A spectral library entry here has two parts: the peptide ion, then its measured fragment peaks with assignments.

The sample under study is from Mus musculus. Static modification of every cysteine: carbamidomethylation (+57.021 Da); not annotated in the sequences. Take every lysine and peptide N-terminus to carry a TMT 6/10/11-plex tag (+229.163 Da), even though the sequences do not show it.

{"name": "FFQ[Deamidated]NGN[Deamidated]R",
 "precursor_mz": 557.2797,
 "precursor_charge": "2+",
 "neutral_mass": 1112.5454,
 "x": [110.072, 112.087, 113.071, 115.087, 116.071, 120.081, 155.082, 158.056, 158.093, 172.072, 173.150, 175.120, 183.150, 186.153, 188.160, 194.128, 211.145, 222.124, 226.083, 229.167, 230.171, 249.124, 255.109, 267.150, 273.120, 277.119, 287.099, 290.147, 301.244, 329.239, 330.141, 335.099, 342.130, 343.134, 347.168, 349.244, 377.239, 391.162, 426.174, 427.158, 442.324, 444.184, 458.282, 461.211, 485.366, 496.313, 524.308, 590.255, 625.356, 653.351, 720.296, 737.323, 739.398, 767.395, 824.417, 867.458, 884.392, 922.420, 939.450, 941.413, 955.428, 956.424, 957.431, 958.439],
 "intensity": [5, 11, 4, 6, 12, 25, 3, 3, 24, 4, 7, 100, 8, 12, 3, 4, 4, 5, 4, 4, 85, 6, 6, 3, 9, 9, 3, 3, 8, 13, 8, 5, 4, 5, 7, 22, 46, 4, 3, 6, 8, 21, 19, 29, 4, 10, 31, 7, 11, 32, 5, 18, 4, 10, 6, 3, 13, 4, 13, 18, 4, 9, 19, 66],
 "annotation": ["", "imm(R-NH3)", "", "", "", "imm(F)", "", "", "y1-NH3", "internal-NG", "", "y1", "", "", "", "", "", "", "", "", "whole tag", "internal-FQ[Deamidated]-CO", "", "", "y2-NH3", "internal-FQ[Deamidated]", "internal-NGN[Deamidated]", "y2", "", "", "y3-NH3", "", "", "", "y3", "a1", "b1", "internal-FQ[Deamidated]N", "", "", "", "y4-NH3", "", "y4", "", "a2", "b2", "y5", "a3", "b3", "y6-NH3", "y6", "a4", "b4", "b5", "", "", "b6-NH3", "b6", "", "", "", "", ""]}
Confidence in the match: 0.98

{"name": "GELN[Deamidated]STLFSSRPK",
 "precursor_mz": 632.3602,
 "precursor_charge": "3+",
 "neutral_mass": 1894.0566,
 "x": [110.072, 115.087, 120.081, 136.076, 176.108, 187.072, 188.160, 215.140, 221.129, 227.115, 230.171, 237.169, 248.182, 287.193, 376.277, 388.241, 398.707, 407.712, 416.236, 473.330, 501.325, 529.320, 612.405, 626.368, 626.693, 644.348, 683.883, 699.438, 711.878, 713.370, 716.464, 731.381, 740.425, 769.411, 786.470, 788.401, 803.497, 804.434, 814.418, 832.428, 833.959, 860.469, 860.967, 868.976, 869.477, 917.518, 927.502, 933.540, 945.513, 950.566, 1063.651, 1092.583, 1093.597, 1094.606, 1097.613, 1164.699, 1251.731, 1366.759, 1509.782, 1563.795, 1578.820, 1579.821, 1580.820, 1586.832],
 "intensity": [44, 5, 47, 5, 5, 4, 8, 6, 5, 6, 70, 7, 5, 9, 24, 13, 5, 5, 28, 100, 5, 17, 10, 34, 9, 64, 5, 13, 8, 12, 5, 24, 9, 13, 24, 10, 13, 14, 25, 50, 11, 11, 17, 23, 67, 8, 7, 17, 26, 22, 11, 9, 10, 12, 6, 6, 12, 12, 4, 6, 7, 8, 16, 7],
 "annotation": ["", "", "imm(F)", "", "", "", "", "internal-TL", "", "", "whole tag", "y2^2", "", "b1", "y1", "a2", "", "", "b2", "y2", "a3", "b3", "y3-NH3", "y9^2", "p-NH3^3", "b4", "y10^2", "y4-NH3", "b11^2", "b5-H2O", "y4", "b5", "y11^2", "", "y5-NH3", "", "y5", "a6", "b6-H2O", "b6", "", "", "", "", "", "a7", "b7-H2O", "y6-NH3", "b7", "y6", "y7", "b8", "b8+i", "b8+2i", "", "y8", "y9", "y10", "", "", "", "", "", ""]}
Confidence in the match: 0.99

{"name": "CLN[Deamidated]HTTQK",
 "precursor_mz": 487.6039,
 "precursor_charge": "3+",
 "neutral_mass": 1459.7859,
 "x": [110.072, 120.066, 132.077, 133.044, 136.076, 152.057, 159.077, 173.150, 185.093, 195.077, 197.129, 212.104, 213.088, 217.083, 221.104, 225.099, 226.083, 228.135, 230.114, 230.171, 236.067, 240.098, 241.082, 243.109, 248.181, 253.094, 258.109, 331.219, 355.187, 359.214, 362.207, 364.192, 369.141, 369.184, 376.277, 377.239, 378.190, 387.152, 390.202, 396.706, 405.711, 411.253, 413.244, 414.716, 416.235, 419.708, 447.230, 456.235, 459.277, 461.227, 475.291, 492.267, 503.286, 504.335, 520.313, 546.328, 579.298, 605.384, 617.310, 618.313, 706.432, 711.335, 727.377, 755.373],
 "intensity": [72, 3, 3, 4, 3, 6, 3, 4, 4, 5, 3, 3, 5, 4, 3, 4, 4, 3, 4, 50, 3, 6, 12, 7, 5, 4, 8, 6, 11, 12, 6, 18, 9, 4, 34, 4, 16, 6, 22, 4, 6, 3, 3, 3, 11, 8, 3, 3, 4, 3, 5, 9, 12, 22, 7, 5, 3, 26, 4, 100, 11, 3, 4, 5],
 "annotation": ["imm(H)", "", "", "imm(C(cam))", "", "", "", "", "", "", "", "internal-TQ-H2O", "", "", "", "internal-N[Deamidated]H-CO", "", "", "internal-TQ", "whole tag", "", "", "", "", "", "internal-N[Deamidated]H", "", "", "", "", "a1", "", "", "b4-H2O^2", "y1", "", "b4^2", "", "b1", "", "", "", "y5-H2O^2", "", "", "b5-H2O^2", "", "", "", "", "a2", "", "b2", "y2", "", "", "", "y3", "", "b3", "y4", "", "a4", "b4"]}
Confidence in the match: 0.99

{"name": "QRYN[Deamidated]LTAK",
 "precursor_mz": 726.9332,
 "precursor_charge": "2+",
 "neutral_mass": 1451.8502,
 "x": [110.072, 120.081, 136.076, 155.082, 155.126, 156.124, 157.098, 167.082, 169.098, 173.150, 182.093, 183.150, 186.153, 187.108, 195.077, 199.108, 226.120, 227.103, 230.171, 248.181, 249.099, 298.140, 330.235, 331.219, 358.230, 359.214, 376.277, 447.314, 472.309, 473.331, 497.305, 514.331, 530.352, 548.363, 598.342, 602.372, 649.876, 661.447, 667.363, 677.398, 685.374, 694.422, 718.422, 720.437, 756.412, 775.396, 776.473, 792.423, 888.480, 939.538, 989.530, 1049.598, 1077.589, 1078.585, 1095.603, 1223.696, 1254.714, 1263.699, 1280.720, 1281.718, 1295.736, 1296.740, 1297.745, 1298.744],
 "intensity": [22, 7, 10, 5, 5, 4, 5, 6, 6, 11, 7, 6, 10, 5, 5, 8, 5, 11, 100, 13, 6, 6, 9, 5, 14, 10, 43, 11, 13, 8, 9, 10, 9, 7, 5, 6, 6, 16, 7, 4, 11, 5, 25, 7, 9, 35, 5, 38, 8, 4, 7, 5, 5, 6, 15, 5, 5, 5, 23, 28, 5, 8, 38, 72],
 "annotation": ["", "", "imm(Y)", "", "", "", "", "", "", "", "", "", "", "", "", "", "", "", "whole tag", "", "", "", "a1", "", "b1", "", "y1", "y2", "", "", "b2-NH3", "b2", "y3-H2O", "y3", "", "", "", "y4", "", "b3", "", "", "p-NH3^2", "", "", "b4-NH3", "y5", "b4", "b5-NH3", "y6", "b6-NH3", "a7", "b7", "b7+i", "", "", "", "", "", "", "", "", "", ""]}
Confidence in the match: 0.99

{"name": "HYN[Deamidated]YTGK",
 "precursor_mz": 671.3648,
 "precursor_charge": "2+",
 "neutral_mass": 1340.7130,
 "x": [110.072, 112.087, 120.081, 136.076, 155.082, 155.126, 156.124, 158.093, 171.113, 173.150, 175.120, 175.157, 176.160, 185.093, 186.153, 188.160, 216.124, 226.120, 229.130, 229.167, 230.171, 246.157, 247.072, 248.181, 272.172, 339.235, 343.255, 367.230, 376.276, 407.201, 416.250, 433.298, 444.303, 459.293, 473.329, 485.271, 487.288, 502.298, 504.336, 522.260, 530.294, 534.346, 561.301, 613.312, 617.420, 618.986, 624.347, 645.321, 697.410, 780.389, 808.384, 812.438, 891.422, 909.432, 975.501, 984.464, 1031.491, 1112.559, 1166.575, 1169.585, 1183.598, 1184.597, 1186.607, 1187.607],
 "intensity": [6, 3, 4, 4, 2, 2, 2, 4, 2, 9, 10, 4, 9, 3, 6, 6, 3, 2, 2, 4, 100, 14, 2, 4, 2, 17, 2, 28, 16, 3, 3, 15, 2, 4, 4, 2, 3, 5, 4, 3, 8, 15, 6, 3, 2, 2, 2, 34, 28, 4, 7, 15, 2, 3, 20, 3, 2, 7, 3, 2, 9, 14, 10, 12],
 "annotation": ["imm(H)", "", "", "imm(Y)", "", "", "", "", "", "", "", "", "", "", "", "", "", "", "", "", "whole tag", "", "", "", "", "a1", "", "b1", "y1", "", "", "y2", "", "", "", "", "", "a2", "", "", "b2", "y3", "", "", "", "", "", "b3", "y4", "a4", "b4", "y5", "b5-H2O", "b5", "y6", "", "", "", "", "", "", "", "", ""]}
Confidence in the match: 0.99

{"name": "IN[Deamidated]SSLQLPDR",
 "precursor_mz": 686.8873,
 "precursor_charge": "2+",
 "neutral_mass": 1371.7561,
 "x": [110.072, 112.088, 115.087, 116.071, 120.081, 136.076, 158.093, 173.150, 175.120, 185.093, 186.154, 188.160, 213.088, 230.114, 230.171, 242.151, 248.182, 270.146, 272.089, 273.120, 273.213, 290.099, 301.208, 315.260, 327.167, 343.255, 370.173, 376.277, 385.173, 387.200, 403.184, 416.216, 448.277, 458.283, 483.258, 500.285, 517.320, 531.243, 545.315, 588.434, 604.353, 614.337, 628.344, 632.348, 717.438, 727.422, 741.428, 745.433, 762.459, 828.460, 845.497, 873.492, 915.493, 986.576, 1030.521, 1143.605, 1198.647, 1199.648, 1200.632, 1214.642, 1215.642, 1216.644, 1217.651, 1218.652],
 "intensity": [8, 6, 3, 6, 5, 11, 10, 7, 86, 6, 8, 5, 13, 8, 100, 8, 3, 3, 5, 12, 4, 4, 8, 21, 8, 16, 42, 3, 6, 24, 5, 4, 6, 39, 7, 9, 4, 3, 13, 4, 11, 13, 5, 49, 15, 6, 5, 35, 12, 6, 14, 49, 47, 7, 20, 7, 3, 4, 9, 5, 14, 15, 32, 53],
 "annotation": ["", "imm(R-NH3)", "", "", "", "", "y1-NH3", "", "y1", "internal-PD-CO", "", "", "internal-PD", "", "whole tag", "internal-LQ", "", "", "internal-N[Deamidated]SS-H2O", "y2-NH3", "", "internal-N[Deamidated]SS", "", "a1", "", "b1", "y3-NH3", "", "", "y3", "internal-N[Deamidated]SSL", "internal-SSLQ", "", "b2", "y4-NH3", "y4", "a3", "", "b3", "", "a4", "b4-H2O", "y5", "b4", "a5", "b5-H2O", "y6", "b5", "", "y7", "a6", "b6", "y8", "b7", "y9", "", "b9", "b9+i", "", "", "", "", "", ""]}
Confidence in the match: 0.99